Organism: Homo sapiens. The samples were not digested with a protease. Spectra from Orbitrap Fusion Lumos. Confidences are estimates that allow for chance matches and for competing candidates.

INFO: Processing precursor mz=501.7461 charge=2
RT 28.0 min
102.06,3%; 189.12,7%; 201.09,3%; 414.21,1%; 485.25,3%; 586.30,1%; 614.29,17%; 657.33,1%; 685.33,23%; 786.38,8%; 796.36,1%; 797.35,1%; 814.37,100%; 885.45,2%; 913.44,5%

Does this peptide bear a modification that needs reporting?
The answer is no.

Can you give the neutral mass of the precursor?
The value is 1001.478 Da, the product of (m/z − 1.00728) and 2.

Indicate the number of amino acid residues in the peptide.
The peptide has 9 residues.

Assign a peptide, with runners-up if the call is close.
- QREEAAEVA [confident, 98%]

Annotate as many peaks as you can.
m/z 814.37: b7
m/z 685.33: b6
m/z 614.29: b5
m/z 786.38: a7
m/z 189.12: y2
m/z 913.44: b8
m/z 201.09: int EA
m/z 102.06: Imm-E
m/z 885.45: a8
m/z 657.33: a6
m/z 797.35: b7-NH3
m/z 414.21: b3
m/z 586.30: a5
m/z 796.36: b7-H2O

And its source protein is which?
HIRA-interacting protein 3 (HIRIP3, Q9BW71), residues 483 to 491.

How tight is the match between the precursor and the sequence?
From the calculated m/z, 501.7462, an error of -0.1 ppm follows.

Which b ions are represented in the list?
b3, b5, b6, b7 and b8.